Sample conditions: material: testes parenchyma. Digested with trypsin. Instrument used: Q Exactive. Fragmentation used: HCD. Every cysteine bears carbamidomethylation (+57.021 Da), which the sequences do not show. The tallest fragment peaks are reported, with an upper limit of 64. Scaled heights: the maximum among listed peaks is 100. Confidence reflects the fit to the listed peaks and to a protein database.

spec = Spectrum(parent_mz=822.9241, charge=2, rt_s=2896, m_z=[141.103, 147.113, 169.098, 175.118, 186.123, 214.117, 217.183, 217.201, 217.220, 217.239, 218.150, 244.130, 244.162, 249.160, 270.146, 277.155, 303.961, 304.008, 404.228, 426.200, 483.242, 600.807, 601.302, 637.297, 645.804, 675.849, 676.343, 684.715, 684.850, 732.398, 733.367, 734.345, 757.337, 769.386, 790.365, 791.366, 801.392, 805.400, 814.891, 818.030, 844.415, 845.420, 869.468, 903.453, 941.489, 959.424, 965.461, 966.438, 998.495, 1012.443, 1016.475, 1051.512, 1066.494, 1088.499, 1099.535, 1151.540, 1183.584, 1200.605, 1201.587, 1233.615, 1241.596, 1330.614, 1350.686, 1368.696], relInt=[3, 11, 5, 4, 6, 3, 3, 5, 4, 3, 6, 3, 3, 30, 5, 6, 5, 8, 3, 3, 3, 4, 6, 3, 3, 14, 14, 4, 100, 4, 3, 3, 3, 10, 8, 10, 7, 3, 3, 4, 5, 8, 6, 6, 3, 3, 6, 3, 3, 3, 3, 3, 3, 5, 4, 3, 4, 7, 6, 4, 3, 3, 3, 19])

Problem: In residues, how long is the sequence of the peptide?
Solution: Length: 14 residues.

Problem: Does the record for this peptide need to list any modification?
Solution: No.

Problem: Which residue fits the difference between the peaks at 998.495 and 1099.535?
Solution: Spacing 101.040 -> threonine (T), residue mass 101.048.

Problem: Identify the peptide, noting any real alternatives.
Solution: {"YIPATTEHTVQWAK": "near certain, 99%"}

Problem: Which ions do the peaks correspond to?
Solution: y1 at 147.11, y2 at 218.15, y3 at 404.23, y6 at 732.40, y7 at 869.47, y8 at 998.50, y9 at 1099.54, y10 at 1200.61, y10²⁺ at 600.81, y12 at 1368.70, y12²⁺ at 684.85, b2 at 277.16, b11 at 1241.60, y10-NH3 at 1183.58, y12-H2O at 1350.69, y12-H2O²⁺ at 675.85, y12-NH3²⁺ at 676.34, a2 at 249.16, internal-PA-CO at 141.10, internal-PA at 169.10, internal-PAT at 270.15, internal-PATTEH at 637.30

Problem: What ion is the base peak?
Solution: It is y12²⁺ at m/z 684.850: the last 12 residues (PATTEHTVQWAK), charge 2+.